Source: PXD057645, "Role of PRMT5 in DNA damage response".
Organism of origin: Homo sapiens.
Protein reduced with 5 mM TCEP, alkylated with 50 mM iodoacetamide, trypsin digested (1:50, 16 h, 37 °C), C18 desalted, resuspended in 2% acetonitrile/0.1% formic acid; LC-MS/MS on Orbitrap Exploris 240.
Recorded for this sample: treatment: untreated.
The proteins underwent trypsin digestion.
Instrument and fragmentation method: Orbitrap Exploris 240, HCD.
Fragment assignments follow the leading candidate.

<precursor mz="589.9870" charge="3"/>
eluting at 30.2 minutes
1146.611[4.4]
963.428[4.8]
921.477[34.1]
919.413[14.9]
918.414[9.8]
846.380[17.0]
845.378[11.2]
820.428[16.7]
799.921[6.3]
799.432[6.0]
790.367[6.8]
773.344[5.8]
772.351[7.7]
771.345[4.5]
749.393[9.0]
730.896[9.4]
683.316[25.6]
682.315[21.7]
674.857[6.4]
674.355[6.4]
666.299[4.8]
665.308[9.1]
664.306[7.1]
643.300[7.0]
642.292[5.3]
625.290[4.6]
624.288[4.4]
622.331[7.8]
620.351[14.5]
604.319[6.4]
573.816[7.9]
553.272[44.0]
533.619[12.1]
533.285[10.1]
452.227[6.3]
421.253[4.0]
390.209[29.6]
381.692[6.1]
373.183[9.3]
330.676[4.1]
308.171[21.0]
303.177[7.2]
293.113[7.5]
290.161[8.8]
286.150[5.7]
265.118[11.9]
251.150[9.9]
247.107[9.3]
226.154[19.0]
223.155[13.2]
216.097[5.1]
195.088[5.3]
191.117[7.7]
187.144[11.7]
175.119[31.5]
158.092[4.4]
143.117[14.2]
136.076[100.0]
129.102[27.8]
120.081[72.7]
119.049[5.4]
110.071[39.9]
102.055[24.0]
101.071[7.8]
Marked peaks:
175.119 y1 +R
620.351 y5
749.393 y6 +E
820.428 y7 +A
921.477 y8 +T
573.816 y10++ +PK
674.355 y12++ +SN
730.896 y13++ +I
799.432 y14++ +H
533.285 y14+++
308.171 b3 +AVH
421.253 b4 +I
622.331 b6 +SN
158.092 y1-NH3
290.161 b3-H2O
604.319 b6-H2O
143.117 a2
452.227 internal-HISN
101.071 Imm-Q
102.055 Imm-E
110.071 Imm-H
120.081 Imm-F
533.619 y14+++ isotope
674.857 y12++ isotope
Leading candidate: AVHISNPKTAEFQVAR
How sure: 99%
PTMs: none | Formula: C78H126N24O23 | Theoretical neutral mass: 1766.9428 Da | Precursor error: -2.0 ppm | Bonds covered: 9 of 15 | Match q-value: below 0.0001 | Species: Homo sapiens | Measured neutral mass: 1766.939 Da